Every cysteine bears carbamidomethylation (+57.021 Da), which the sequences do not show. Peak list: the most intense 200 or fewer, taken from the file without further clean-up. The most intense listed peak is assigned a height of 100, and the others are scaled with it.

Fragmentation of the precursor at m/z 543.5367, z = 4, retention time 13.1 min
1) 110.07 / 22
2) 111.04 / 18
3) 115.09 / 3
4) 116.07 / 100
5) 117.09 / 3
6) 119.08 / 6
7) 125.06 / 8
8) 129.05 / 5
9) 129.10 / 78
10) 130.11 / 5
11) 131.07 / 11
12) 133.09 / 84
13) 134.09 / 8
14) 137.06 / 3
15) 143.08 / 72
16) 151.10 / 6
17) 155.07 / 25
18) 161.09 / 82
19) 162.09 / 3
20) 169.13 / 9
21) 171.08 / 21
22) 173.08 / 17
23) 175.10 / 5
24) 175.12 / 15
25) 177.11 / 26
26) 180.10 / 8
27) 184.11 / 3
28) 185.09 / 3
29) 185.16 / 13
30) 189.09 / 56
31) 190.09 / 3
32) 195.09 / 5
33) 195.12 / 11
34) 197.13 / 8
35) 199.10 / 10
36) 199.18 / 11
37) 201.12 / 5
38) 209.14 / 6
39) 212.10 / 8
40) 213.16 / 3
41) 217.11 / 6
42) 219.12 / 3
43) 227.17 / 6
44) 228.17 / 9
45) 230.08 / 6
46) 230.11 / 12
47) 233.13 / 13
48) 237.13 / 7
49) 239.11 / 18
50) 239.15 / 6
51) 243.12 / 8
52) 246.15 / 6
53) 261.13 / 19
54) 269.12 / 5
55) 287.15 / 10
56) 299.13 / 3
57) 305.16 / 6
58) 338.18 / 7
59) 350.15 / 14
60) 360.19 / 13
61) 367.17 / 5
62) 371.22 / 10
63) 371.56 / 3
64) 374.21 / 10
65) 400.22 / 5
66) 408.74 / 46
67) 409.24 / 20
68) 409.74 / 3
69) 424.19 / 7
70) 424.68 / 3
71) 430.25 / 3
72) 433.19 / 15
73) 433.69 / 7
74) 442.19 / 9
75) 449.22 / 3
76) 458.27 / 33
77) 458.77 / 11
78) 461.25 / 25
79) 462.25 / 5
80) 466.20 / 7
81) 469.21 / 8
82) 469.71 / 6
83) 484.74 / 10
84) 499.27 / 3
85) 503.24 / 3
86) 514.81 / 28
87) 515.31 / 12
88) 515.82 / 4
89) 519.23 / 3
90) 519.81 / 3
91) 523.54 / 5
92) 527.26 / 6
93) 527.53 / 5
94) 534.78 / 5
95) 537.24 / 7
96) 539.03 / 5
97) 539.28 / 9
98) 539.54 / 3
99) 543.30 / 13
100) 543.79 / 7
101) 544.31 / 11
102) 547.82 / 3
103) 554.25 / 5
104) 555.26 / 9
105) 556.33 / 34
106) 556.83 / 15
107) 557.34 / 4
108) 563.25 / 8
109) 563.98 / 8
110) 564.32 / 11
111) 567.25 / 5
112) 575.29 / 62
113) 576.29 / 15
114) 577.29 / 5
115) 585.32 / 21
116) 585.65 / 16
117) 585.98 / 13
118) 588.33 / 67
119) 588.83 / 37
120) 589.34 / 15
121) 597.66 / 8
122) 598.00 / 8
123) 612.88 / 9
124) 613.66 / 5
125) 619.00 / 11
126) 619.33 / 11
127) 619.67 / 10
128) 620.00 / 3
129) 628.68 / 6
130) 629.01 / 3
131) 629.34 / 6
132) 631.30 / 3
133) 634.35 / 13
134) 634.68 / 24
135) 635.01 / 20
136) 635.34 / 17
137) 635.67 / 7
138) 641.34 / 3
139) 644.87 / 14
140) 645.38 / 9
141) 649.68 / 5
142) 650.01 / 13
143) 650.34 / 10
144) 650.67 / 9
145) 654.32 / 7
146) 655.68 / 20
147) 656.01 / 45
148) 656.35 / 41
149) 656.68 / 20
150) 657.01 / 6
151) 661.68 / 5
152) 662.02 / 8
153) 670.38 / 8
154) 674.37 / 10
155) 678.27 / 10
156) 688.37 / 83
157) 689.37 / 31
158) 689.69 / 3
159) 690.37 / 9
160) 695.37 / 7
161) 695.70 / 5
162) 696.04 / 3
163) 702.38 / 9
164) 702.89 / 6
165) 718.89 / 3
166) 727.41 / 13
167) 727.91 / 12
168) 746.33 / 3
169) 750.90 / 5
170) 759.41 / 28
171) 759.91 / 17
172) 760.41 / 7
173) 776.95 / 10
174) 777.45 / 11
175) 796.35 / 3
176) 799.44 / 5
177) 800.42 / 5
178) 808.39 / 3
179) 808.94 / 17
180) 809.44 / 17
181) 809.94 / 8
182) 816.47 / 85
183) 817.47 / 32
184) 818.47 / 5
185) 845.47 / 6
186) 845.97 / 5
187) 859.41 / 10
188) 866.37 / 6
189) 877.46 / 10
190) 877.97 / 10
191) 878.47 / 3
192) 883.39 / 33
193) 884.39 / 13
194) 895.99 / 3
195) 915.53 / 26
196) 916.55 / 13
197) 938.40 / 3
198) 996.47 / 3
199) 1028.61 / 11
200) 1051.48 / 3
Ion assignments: 175.12 (y1); 246.15 (y2); 374.21 (y3); 461.25 (y4); 575.29 (y5); 688.37 (y6); 816.47 (y7); 408.74 (y7^2+); 915.53 (y8); 458.27 (y8^2+); 1028.61 (y9); 514.81 (y9^2+); 588.33 (y10^2+); 644.87 (y11^2+); 430.25 (y11^3+); 702.38 (y12^2+); 759.41 (y13^2+); 808.94 (y14^2+); 877.46 (y15^2+); 585.32 (y15^3+); 619.00 (y16^3+); 661.68 (y17^3+); 695.37 (y18^3+); 189.09 (b2); 555.26 (b5); 654.32 (b6); 883.39 (b8); 442.19 (b8^2+); 996.47 (b9); 799.44 (y7-17); 400.22 (y7-17^2+); 556.33 (y10-64^2+); 670.38 (y12-64^2+); 727.41 (y13-64^2+); 750.90 (y13-17^2+); 776.95 (y14-64^2+); 800.42 (y14-17^2+); 845.47 (y15-64^2+); 171.08 (b2-18); 299.13 (b3-18); 537.24 (b5-18); 269.12 (b5-18^2+); 866.37 (b8-17); 433.19 (b8-18^2+); 563.25 (b10-18^2+); 161.09 (a2); 527.26 (a5); 527.53 (precursor-64^4+); 539.03 (precursor-18^4+); 539.28 (precursor-17^4+); 185.16 (internal LV-28); 209.14 (internal HV-28); 212.10 (internal TQ-18); 213.16 (internal LV); 228.17 (internal VK); 230.08 (internal ND); 230.11 (internal TQ); 233.13 (internal LM(+15.99)-28); 237.13 (internal HV); 239.11 (internal TH); 261.13 (internal LM(+15.99)); 338.18 (internal THV); 360.19 (internal M(+15.99)LV); 367.17 (internal QTH); 466.20 (internal HVND); 110.07 (immonium H); 162.09 (a2 isotope); 190.09 (b2 isotope); 409.24 (y7^2+ isotope); 409.74 (y7^2+ 2nd isotope); 433.69 (b8-18^2+ isotope); 458.77 (y8^2+ isotope); 462.25 (y4 isotope); 515.31 (y9^2+ isotope); 539.54 (precursor-17^4+ isotope); 556.83 (y10-64^2+ isotope); 557.34 (y10-64^2+ 2nd isotope); 576.29 (y5 isotope); 585.65 (y15^3+ isotope); 585.98 (y15^3+ 2nd isotope); 588.83 (y10^2+ isotope); 589.34 (y10^2+ 2nd isotope); 619.33 (y16^3+ isotope); 619.67 (y16^3+ 2nd isotope); 620.00 (y16^3+ 3rd isotope); 645.38 (y11^2+ isotope); 662.02 (y17^3+ isotope); 689.37 (y6 isotope); 690.37 (y6 2nd isotope); 695.70 (y18^3+ isotope); 696.04 (y18^3+ 2nd isotope); 702.89 (y12^2+ isotope); 727.91 (y13-64^2+ isotope); 759.91 (y13^2+ isotope); 760.41 (y13^2+ 2nd isotope); 777.45 (y14-64^2+ isotope); 809.44 (y14^2+ isotope); 809.94 (y14^2+ 2nd isotope); 817.47 (y7 isotope); 818.47 (y7 2nd isotope); 845.97 (y15-64^2+ isotope); 877.97 (y15^2+ isotope); 878.47 (y15^2+ 2nd isotope); 884.39 (b8 isotope)
Ranking:
1. STQTHVNDLM(+15.99)LVKLNSQAR - firm, 99%
Calculated monoisotopic mass: 2170.1165 Da | Precursor mass error: +0.6 ppm | Bond coverage: 18 of 18 | Protein's organism: Homo sapiens | Order not shown by the fragments: none

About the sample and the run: organism=Homo sapiens. Fragmentation was carried out by HCD.